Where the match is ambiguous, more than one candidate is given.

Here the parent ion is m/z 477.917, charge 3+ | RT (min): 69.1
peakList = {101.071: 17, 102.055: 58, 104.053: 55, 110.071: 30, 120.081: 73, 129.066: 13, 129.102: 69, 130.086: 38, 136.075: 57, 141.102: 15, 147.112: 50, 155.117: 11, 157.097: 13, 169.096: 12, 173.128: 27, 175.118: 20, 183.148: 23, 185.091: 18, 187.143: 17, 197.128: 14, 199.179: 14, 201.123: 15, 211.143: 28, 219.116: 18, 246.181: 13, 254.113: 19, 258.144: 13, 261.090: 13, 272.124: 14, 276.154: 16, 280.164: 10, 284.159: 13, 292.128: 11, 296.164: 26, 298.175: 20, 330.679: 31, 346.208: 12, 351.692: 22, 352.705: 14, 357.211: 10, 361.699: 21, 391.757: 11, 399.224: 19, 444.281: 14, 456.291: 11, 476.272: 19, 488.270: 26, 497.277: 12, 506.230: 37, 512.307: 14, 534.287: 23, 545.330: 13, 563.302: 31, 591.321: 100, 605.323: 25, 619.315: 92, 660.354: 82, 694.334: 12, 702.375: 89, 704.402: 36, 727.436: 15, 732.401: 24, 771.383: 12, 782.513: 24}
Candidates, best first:
  ITSPLMEPSSIEK (0.99)
Elemental formula: C62H106N14O22S
Theoretical neutral mass: 1430.7327 Da
Backbone bonds with an ion: 7 of 12
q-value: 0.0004
Species: Homo sapiens
Precursor neutral mass: 1430.729 Da
Interpreted peaks:
102.055  imm(E)
104.053  imm(M)
129.102  y1-H2O
130.086  y1-NH3
147.112  y1
187.143  a2
197.128  b2-H2O
254.113  internal-PSS-H2O
258.144  y2-H2O
272.124  internal-PSS
276.154  y2
280.164  internal-SPL-H2O
284.159  b3-H2O
298.175  internal-SPL
330.679  y6^2
399.224  b4
476.272  y4
512.307  b5
563.302  y5
660.354  y6
771.383  y7-H2O

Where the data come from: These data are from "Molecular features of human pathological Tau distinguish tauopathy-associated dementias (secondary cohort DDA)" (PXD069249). The sample is from Homo sapiens. Pathological Tau was isolated from post-mortem brain tissue of people with different tauopathies to find disease-specific molecular features. This subset compares progressive supranuclear palsy, corticobasal degeneration and Pick's disease in one brain region (Brodmann area 39). Protein cleavage by trypsin. Recorded with HCD fragmentation (instrument: Q Exactive HF).